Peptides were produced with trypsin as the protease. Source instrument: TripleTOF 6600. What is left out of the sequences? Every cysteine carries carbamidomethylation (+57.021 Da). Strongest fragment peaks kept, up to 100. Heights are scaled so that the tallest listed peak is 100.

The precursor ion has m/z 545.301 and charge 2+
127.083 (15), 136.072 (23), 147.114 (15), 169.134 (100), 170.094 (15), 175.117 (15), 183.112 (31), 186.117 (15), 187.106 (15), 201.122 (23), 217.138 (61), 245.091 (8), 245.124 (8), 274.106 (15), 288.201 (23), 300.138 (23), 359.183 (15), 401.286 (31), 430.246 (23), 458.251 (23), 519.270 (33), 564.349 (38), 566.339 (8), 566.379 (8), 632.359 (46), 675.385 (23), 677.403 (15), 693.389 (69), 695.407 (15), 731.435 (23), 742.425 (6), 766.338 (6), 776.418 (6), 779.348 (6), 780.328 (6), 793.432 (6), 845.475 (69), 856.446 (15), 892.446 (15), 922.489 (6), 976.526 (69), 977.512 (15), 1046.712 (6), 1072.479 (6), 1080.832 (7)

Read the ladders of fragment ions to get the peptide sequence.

Precursor: m/z 545.301; charge: 2+; neutral mass: 1088.587 Da.

Start at 19.018 (water plus a proton) and follow the y series from the C-terminus:
y1 147.114: +128.096 = K
y ion 519.270: +372.156 = tentatively W + W
y ion 632.359: +113.089 = L/I
y ion 731.435: +99.076 = V
y ion 845.475: +114.040 = N
y ion 976.526: +131.051 = M
Last y ion to whole peptide (MH+): 113.07 = L/I

With a proton (1.007) as the starting point, the b ladder from the N-terminus reads:
b ion 359.183: +358.176 = a gap of unknown composition
b ion 458.251: +99.068 = V

What the steps support is LMNVL<gap 372.156>K; they leave the rest open. L stands for leucine or isoleucine, which have the same mass.

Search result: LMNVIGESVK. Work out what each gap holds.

Gap 372.156 -> GESV (372.164)
The whole peptide comes to 1088.590 Da, against 1088.587 measured.

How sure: 0.99
Peak annotations: 147.114 -> y1, 519.270 -> y5, 632.359 -> y6, 731.435 -> y7, 845.475 -> y8, 976.526 -> y9, 359.183 -> b3, 458.251 -> b4, 217.138 -> a2, 274.106 -> int. GES